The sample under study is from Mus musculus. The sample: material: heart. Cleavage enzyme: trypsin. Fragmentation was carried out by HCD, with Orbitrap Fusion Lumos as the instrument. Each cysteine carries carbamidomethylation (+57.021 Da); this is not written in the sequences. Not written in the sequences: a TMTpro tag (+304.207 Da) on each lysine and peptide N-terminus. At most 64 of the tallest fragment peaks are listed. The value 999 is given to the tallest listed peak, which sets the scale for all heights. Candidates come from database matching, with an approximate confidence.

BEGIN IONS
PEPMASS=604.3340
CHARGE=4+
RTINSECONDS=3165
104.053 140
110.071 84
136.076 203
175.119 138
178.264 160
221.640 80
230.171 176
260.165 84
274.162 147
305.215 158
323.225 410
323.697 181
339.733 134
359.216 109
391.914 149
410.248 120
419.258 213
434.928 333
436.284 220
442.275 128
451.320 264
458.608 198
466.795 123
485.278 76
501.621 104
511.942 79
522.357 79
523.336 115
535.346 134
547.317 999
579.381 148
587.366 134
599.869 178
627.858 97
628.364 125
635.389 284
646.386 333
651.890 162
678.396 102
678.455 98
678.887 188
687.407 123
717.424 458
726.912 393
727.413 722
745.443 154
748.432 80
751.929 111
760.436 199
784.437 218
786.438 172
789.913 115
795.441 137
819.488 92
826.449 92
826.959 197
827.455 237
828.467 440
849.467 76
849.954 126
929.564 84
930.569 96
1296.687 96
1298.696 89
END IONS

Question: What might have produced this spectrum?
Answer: NQVAMNPTNTVFDAKR 99%

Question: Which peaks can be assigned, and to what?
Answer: imm. M 104.053, y1 175.119, whole tag 305.215, y3 2+ 339.733, b1 419.258, b2 547.317, y8 2+ 627.858, y8 2+ 13C 628.364, b3 646.386, y3 678.455, b4 717.424, y10 2+ 726.912

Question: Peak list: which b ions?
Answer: b1, b2, b3 and b4.

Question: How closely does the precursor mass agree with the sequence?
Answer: Referenced to the computed m/z of 604.3331, the error is +1.5 ppm.

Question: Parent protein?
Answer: Heat shock cognate 71 kDa protein (Hspa8, P63017), residues 57 to 72.